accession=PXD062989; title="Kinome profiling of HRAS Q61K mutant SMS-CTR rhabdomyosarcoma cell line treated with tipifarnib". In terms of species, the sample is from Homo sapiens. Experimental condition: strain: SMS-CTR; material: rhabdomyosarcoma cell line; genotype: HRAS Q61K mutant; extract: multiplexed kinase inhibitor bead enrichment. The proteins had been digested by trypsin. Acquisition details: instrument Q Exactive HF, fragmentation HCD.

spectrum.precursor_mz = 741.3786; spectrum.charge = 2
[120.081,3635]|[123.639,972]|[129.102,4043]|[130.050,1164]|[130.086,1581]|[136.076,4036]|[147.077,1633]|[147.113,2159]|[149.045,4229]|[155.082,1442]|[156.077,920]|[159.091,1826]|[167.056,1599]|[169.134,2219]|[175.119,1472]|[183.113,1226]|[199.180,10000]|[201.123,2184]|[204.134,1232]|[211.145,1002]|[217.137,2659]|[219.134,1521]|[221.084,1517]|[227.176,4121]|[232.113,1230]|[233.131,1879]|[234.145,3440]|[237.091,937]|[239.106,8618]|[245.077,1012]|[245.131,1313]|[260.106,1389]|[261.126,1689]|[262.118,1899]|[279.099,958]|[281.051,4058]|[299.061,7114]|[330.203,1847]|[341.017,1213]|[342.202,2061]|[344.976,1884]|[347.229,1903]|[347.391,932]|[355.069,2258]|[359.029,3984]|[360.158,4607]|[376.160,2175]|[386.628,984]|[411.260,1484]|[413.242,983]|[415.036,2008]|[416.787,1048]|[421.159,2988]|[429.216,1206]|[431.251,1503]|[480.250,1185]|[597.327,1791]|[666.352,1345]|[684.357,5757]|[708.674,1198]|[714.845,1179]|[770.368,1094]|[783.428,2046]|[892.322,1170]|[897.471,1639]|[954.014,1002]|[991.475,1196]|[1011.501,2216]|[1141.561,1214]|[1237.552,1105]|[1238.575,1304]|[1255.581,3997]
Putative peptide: LLDENNVSSYLSK (very high)
Theoretical neutral mass: 1480.7409 Da
Error: +1.2 ppm
Intensity explained: 32%
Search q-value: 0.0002
From protein: DNA-dependent protein kinase catalytic subunit (PRKDC, P78527)
Location: 3306-3318
Cleavage: one end was not made by the enzyme
Residues the ladder does not order: E4-N5, S9-Y10
Identified fragments: 129.102 [y1-H2O]; 130.086 [y1-NH3]; 136.076 [immonium Y]; 147.113 [y1]; 199.180 [a2]; 227.176 [b2]; 234.145 [y2]; 330.203 [y3-NH3]; 342.202 [b3]; 347.229 [y3]; 597.327 [y5]; 666.352 [y6-H2O]; 684.357 [y6]; 783.428 [y7]; 897.471 [y8]; 1255.581 [y11]